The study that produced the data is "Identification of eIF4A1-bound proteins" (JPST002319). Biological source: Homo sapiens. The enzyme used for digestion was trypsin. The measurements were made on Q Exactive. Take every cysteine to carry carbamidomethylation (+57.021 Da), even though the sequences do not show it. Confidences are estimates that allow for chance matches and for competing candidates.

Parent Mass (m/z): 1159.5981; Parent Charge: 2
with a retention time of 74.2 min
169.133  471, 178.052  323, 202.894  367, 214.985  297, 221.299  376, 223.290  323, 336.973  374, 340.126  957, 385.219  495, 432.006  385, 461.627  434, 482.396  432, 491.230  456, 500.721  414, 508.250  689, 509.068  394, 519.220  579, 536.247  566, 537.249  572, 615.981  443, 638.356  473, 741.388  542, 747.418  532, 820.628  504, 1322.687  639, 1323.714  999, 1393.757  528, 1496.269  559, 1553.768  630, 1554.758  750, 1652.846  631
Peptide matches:
* QGNGPVLVCAPSNIAVDQLTEK[Label:13C(6)15N(2)] (confidence 0.90)
Modifications: a heavy SILAC label on K22
Molecular formula: C92[13C]6H164N26[15N]2O34S
Cleavages seen: 6 of 21
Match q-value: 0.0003
Source protein: Regulator of nonsense transcripts 1 (UPF1, Q92900)
Protein positions: 523-544
Neutral mass: 2317.182 Da
Residues the ladder does not order: Q1-L7, P11-V16, D17-L19, T20-K22
Peak labels: 340.126 = b4-17, 385.219 = y3, 536.247 = b6-17, 741.388 = y6, 747.418 = b8-18, 1322.687 = y12, 1393.757 = y13, 1553.768 = y14, 1554.758 = y14 13C, 1652.846 = y15